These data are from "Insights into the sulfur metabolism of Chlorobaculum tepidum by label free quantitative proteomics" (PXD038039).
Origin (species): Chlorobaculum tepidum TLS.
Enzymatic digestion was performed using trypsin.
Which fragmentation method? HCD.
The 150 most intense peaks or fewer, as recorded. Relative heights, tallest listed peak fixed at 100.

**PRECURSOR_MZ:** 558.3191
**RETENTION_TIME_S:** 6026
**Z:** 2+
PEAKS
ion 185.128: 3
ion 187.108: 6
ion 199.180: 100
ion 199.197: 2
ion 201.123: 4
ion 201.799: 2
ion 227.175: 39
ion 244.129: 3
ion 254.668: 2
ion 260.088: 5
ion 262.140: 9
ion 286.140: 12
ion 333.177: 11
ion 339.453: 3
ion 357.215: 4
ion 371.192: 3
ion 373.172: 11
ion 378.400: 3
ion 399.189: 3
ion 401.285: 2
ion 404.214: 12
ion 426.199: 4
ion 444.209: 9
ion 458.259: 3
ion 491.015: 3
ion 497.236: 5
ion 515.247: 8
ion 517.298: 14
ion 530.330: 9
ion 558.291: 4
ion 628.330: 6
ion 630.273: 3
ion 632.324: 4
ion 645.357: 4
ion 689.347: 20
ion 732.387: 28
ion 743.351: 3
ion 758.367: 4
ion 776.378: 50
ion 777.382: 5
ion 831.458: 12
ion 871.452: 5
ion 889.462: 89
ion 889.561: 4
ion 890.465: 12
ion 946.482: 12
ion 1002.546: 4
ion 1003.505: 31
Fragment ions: y2 +DK (262.140); y3 +A (333.177); y4 +A (404.214); y5 +L (517.298); y6 +D (632.324); y7 +G (689.347); y8 +S (776.378); y9 +L (889.462); y10 +I (1002.546); b2 +LI (227.175); y2-H2O (244.129); y8-H2O (758.367); y9-H2O (871.452); a2 (199.180); internal-LA (185.128); internal-LS (201.123); internal-SGD (260.088); internal-DLAA (371.192); internal-LSGD (373.172); y8+i (777.382); y9+i (890.465)
Top hit: LILSGDLAADK
Confidence: high
Also possible: none in contention
Mods: none
Chemical formula: C49H86N12O17
Calculated mass: 1114.6234 Da
Share of listed intensity explained: 68%
Bonds covered: 9 of 10
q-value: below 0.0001
Protein: L,D-TPase catalytic domain-containing protein (CT1862, Q8KBC7)
Protein positions: 242-252
Measured neutral mass: 1114.624 Da
Likely interfering peptide: IGDVSDELLR/2 at m/z 558.80, with b3 (286.140); y3 (401.285); y4 (530.330); y5 (645.357); y6 (732.387); y7 (831.458); y8 (946.482); y9 (1003.505)